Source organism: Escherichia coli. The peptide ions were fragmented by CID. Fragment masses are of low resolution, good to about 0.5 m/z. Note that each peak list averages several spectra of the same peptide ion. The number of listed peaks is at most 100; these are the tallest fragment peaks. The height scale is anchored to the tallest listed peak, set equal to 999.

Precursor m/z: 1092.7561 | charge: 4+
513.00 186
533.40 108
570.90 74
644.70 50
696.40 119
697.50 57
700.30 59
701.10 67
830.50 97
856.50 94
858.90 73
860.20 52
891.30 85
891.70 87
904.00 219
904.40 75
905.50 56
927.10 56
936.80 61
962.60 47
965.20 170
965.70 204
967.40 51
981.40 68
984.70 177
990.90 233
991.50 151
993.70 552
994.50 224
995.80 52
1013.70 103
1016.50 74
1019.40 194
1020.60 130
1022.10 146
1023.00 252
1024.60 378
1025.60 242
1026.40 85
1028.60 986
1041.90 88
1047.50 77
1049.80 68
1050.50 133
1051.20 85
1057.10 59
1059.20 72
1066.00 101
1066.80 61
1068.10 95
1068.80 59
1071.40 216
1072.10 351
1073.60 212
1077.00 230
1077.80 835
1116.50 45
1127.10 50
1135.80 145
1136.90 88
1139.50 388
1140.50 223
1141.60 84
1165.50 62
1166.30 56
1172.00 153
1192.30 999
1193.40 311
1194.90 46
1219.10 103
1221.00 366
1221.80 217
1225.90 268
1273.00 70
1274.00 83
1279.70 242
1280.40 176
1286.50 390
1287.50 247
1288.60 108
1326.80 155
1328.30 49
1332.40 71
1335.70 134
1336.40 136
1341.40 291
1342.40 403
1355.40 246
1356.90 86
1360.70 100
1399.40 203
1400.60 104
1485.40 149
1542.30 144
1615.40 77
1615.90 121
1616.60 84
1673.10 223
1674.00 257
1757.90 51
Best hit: LASHQPQPSLLHGDLWSGNC[Carbamidomethyl]ALGPDGPYIFDPAC[Carbamidomethyl]YWGDR
Match probability: 99%
Calculated monoisotopic mass: 4366.9953 Da
Protein match: Probable ketoamine kinase YniA (yniA, P77739)
Protein's organism: Escherichia coli
Interpreted peaks:
| m/z | ion |
|---|---|
| 513.00 | y8^2+ |
| 533.40 | y4 |
| 696.40 | y5 |
| 697.50 | y5 isotope |
| 700.30 | y11^2+ |
| 830.50 | y13^2+ |
| 856.50 | y6 |
| 858.90 | y14^2+ |
| 891.30 | b16^2+ |
| 904.00 | b26^3+ |
| 965.20 | y16^2+ |
| 993.70 | y17^2+ |
| 1024.60 | y8 |
| 1025.60 | y8 isotope |
| 1028.60 | b29^3+ |
| 1135.80 | b21^2+ |
| 1139.50 | y9 |
| 1140.50 | y9 isotope |
| 1165.50 | y20^2+ |
| 1192.30 | b22^2+ |
| 1221.00 | b23^2+ |
| 1286.50 | y10 |
| 1287.50 | y10 isotope |
| 1326.80 | b25^2+ |
| 1355.40 | b26^2+ |
| 1485.40 | b28^2+ |
| 1615.40 | b30^2+ |
| 1673.10 | b31^2+ |